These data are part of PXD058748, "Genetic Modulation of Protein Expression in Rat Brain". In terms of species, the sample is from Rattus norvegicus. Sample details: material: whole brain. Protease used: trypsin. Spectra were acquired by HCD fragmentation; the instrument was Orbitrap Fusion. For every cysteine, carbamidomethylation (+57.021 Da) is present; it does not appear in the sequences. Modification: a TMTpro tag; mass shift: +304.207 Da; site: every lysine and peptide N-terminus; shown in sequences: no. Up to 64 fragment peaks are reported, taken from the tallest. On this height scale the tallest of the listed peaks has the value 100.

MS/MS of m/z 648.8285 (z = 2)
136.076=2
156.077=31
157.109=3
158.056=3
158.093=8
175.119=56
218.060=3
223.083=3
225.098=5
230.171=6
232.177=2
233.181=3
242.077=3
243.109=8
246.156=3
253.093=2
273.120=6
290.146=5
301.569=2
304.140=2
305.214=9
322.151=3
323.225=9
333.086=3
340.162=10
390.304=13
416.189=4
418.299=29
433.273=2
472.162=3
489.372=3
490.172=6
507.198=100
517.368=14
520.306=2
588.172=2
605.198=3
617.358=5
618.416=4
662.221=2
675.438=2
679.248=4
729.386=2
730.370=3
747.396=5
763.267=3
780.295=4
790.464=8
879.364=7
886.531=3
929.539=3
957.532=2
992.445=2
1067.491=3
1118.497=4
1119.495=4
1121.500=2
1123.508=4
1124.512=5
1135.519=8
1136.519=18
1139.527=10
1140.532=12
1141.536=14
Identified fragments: 175.119 y1 +R, 290.146 y2 +D, 507.198 y4 +GC, 679.248 y6 +GD, 780.295 y7 +T, 879.364 y8 +V, 418.299 b1 +L, 517.368 b2 +V, 618.416 b3 +T, 675.438 b4 +G, 790.464 b5 +D, 157.109 y1-18, 158.093 y1-17, 273.120 y2-17, 490.172 y4-17, 605.198 y5-17, 662.221 y6-17, 763.267 y7-17, 390.304 a1, 489.372 a2, 218.060 GC internal, 333.086 DGC internal, 305.214 cleaved tag
Proposed sequence: LVTGDGCDR
P(correct): 99%
Share of listed intensity explained: 58% | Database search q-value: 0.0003 | Protein match: Laminin subunit beta-2 (Lamb2, P15800) | Organism: Rattus norvegicus | Precursor neutral mass: 1295.642 Da